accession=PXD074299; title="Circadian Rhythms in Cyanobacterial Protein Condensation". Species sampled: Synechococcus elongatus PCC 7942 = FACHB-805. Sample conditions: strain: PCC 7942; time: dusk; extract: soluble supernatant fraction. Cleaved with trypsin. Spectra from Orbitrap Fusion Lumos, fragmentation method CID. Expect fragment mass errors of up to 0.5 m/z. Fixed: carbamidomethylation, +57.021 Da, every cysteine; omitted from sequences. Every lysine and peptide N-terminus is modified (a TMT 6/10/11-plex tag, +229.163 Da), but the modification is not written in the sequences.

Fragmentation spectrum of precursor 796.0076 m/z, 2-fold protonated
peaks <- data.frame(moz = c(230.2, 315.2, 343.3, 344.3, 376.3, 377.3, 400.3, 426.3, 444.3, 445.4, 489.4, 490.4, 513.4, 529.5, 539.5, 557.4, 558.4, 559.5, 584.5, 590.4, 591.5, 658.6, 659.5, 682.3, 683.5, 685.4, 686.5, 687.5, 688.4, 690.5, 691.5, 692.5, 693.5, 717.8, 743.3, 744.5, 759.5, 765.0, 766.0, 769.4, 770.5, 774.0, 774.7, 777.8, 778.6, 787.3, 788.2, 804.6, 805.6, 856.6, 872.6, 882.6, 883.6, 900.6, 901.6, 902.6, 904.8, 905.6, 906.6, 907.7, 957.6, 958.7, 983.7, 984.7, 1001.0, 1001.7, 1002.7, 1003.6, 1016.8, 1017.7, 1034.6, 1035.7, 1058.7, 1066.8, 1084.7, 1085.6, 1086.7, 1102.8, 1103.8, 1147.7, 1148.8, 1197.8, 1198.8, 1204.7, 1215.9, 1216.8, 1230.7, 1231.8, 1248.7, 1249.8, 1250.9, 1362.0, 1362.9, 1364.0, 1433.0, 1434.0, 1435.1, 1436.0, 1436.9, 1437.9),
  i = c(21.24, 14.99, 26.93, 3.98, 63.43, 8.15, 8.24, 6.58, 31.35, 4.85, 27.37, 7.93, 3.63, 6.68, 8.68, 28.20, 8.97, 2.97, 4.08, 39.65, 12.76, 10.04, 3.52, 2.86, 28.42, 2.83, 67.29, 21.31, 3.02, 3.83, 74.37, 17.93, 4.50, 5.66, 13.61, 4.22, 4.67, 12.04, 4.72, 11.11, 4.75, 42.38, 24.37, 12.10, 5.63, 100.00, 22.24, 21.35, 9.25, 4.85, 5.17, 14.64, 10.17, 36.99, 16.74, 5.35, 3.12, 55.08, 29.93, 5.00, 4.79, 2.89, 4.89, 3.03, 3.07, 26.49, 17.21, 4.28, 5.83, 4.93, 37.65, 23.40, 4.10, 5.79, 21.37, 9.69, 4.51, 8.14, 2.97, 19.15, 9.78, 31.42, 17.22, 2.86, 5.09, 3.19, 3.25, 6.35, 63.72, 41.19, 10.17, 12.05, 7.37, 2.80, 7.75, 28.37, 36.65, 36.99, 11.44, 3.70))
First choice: ITLETLTTIK - confident
Mods: only the fixed ones
Precursor error: -0.2 ppm
Explained intensity: 70%
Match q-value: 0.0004
Precursor neutral mass: 1590.001 Da
Annotated peaks:
- y1 +K, 376.3
- y2 +I, 489.4
- y3 +T, 590.4
- y4 +T, 691.5
- y5 +L, 804.6
- y6 +T, 905.6
- y7 +E, 1034.6
- y8 +L, 1147.7
- y9 +T, 1248.7
- b1 +I, 343.3
- b2 +T, 444.3
- b3 +L, 557.4
- b4 +E, 686.5
- b6 +TL, 900.6
- b7 +T, 1001.7
- b8 +T, 1102.8
- b9 +I, 1215.9
- y9-H2O, 1230.7
- y9-NH3, 1231.8
- b2-H2O, 426.3
- b3-H2O, 539.5
- b6-H2O, 882.6
- b7-H2O, 983.7
- b8-H2O, 1084.7
- b9-H2O, 1197.8
- a1, 315.2
- a3, 529.5
- a5, 759.5
- a6, 872.6
- precursor-H2O(2+), 787.3
- y1+i, 377.3
- b2+i, 445.4
- y2+i, 490.4
- b3+i, 558.4
- y3+i, 591.5
- b4+i, 687.5
- y4+i, 692.5
- y5+i, 805.6
- b6-H2O+i, 883.6
- b6+i, 901.6
- y6+i, 906.6
- b7-H2O+i, 984.7
- b7+i, 1002.7
- y7+i, 1035.7
- b8-H2O+i, 1085.6
- b8+i, 1103.8
- y8+i, 1148.8
- b9-H2O+i, 1198.8
- b9+i, 1216.8
- y9+i, 1249.8